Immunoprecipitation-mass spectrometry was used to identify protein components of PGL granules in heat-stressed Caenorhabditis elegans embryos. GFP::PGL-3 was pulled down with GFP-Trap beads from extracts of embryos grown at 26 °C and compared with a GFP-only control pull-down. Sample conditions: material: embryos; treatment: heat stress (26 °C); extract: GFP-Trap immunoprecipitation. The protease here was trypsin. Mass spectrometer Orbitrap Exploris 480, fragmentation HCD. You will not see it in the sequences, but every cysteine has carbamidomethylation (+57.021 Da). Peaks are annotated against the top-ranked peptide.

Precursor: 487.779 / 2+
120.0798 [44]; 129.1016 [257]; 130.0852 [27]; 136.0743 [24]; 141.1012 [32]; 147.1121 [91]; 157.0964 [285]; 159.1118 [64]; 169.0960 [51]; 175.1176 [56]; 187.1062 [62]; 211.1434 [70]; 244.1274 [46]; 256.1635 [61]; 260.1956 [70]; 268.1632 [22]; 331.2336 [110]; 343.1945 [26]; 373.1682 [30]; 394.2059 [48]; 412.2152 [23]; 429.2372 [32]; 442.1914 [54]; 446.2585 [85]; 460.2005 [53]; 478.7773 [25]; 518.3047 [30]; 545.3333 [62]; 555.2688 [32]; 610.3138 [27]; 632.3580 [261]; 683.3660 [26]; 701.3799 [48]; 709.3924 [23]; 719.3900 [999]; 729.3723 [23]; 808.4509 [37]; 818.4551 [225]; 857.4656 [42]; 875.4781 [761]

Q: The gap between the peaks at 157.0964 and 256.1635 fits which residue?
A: With a residue mass of 99.0684, valine (V) matches the gap of 99.0671.

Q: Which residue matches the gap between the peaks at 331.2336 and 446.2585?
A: The two peaks differ by 115.0249; this matches aspartate (D), residue mass 115.0269.

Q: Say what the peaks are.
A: 147.11 y1+ +K, 260.20 y2+ +L, 331.23 y3+ +A, 446.26 y4+ +D, 632.36 y6+ +SV, 719.39 y7+ +S, 818.46 y8+ +V, 875.48 y9+ +G, 157.10 b2+ +VG, 256.16 b3+ +V, 343.19 b4+ +S, 130.09 y1-NH3+, 701.38 y7-H2O+, 857.47 y9-H2O+, 412.22 b5-H2O+, 129.10 a2+, 159.11 internal VS-CO, 169.10 internal VS-H2O, 187.11 internal VS, 244.13 internal GVS, 373.17 internal SVDA

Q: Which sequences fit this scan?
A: VGVSSVDALK
Posterior probability: 99%